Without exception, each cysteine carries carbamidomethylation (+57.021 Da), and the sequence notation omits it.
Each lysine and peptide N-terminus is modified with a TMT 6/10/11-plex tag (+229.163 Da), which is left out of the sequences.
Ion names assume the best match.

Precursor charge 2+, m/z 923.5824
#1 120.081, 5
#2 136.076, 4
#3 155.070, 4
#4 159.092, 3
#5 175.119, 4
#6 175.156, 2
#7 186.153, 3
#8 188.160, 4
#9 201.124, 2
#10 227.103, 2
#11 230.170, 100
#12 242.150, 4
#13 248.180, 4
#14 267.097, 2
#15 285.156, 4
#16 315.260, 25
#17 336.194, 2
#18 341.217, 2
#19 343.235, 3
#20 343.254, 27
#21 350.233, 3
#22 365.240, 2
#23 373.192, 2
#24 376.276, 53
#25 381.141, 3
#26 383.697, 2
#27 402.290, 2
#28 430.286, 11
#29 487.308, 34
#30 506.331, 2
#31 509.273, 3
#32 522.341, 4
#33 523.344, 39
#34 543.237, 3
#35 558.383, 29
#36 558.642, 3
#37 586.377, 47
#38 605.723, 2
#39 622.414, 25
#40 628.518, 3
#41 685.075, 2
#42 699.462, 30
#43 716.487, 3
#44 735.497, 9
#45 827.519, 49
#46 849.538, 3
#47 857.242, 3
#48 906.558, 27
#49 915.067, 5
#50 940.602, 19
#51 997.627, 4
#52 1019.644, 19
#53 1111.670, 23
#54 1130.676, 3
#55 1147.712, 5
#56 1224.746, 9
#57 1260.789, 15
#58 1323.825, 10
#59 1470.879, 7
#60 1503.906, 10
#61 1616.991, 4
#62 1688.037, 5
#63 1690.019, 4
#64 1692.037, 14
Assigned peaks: 376.276 -> y1 | 523.344 -> y2 | 622.414 -> y3 | 735.497 -> y4 | 849.538 -> y5 | 906.558 -> y6 | 1019.644 -> y7 | 1147.712 -> y8 | 1260.789 -> y9 | 1503.906 -> y12 | 343.254 -> b1 | 430.286 -> b2 | 487.308 -> b3 | 586.377 -> b4 | 699.462 -> b5 | 827.519 -> b6 | 940.602 -> b7 | 997.627 -> b8 | 1111.670 -> b9 | 1224.746 -> b10 | 1323.825 -> b11 | 1470.879 -> b12 | 1130.676 -> y8-NH3 | 315.260 -> a1 | 402.290 -> a2 | 558.383 -> a4 | 915.067 -> p-NH3(2+) | 242.150 -> int. LQ | 285.156 -> int. LGN | 341.217 -> int. VLQ | 120.081 -> imm(F) | 230.170 -> whole tag
Candidates, best first:
- ISGVLQLGNIVFK (firm, 99%)
Modifications: only the fixed ones; Calculated mass: 1845.1494 Da; Source protein: Myosin-9 (MYH9, P35579); Species: Homo sapiens; Observed mass: 1845.150 Da; Termini: one end was not made by the enzyme

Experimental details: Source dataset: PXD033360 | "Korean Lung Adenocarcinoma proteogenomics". The sample analysed here came from Homo sapiens. Recorded for this sample: material: lung tissue; clinical group: never-smoker lung adenocarcinoma without EGFR or ALK alteration; extract: tryptic peptides, high-pH reversed-phase fraction, global proteome; fraction: 11. The protein sample was treated with trypsin for digestion. Run on Q Exactive, fragmented with HCD.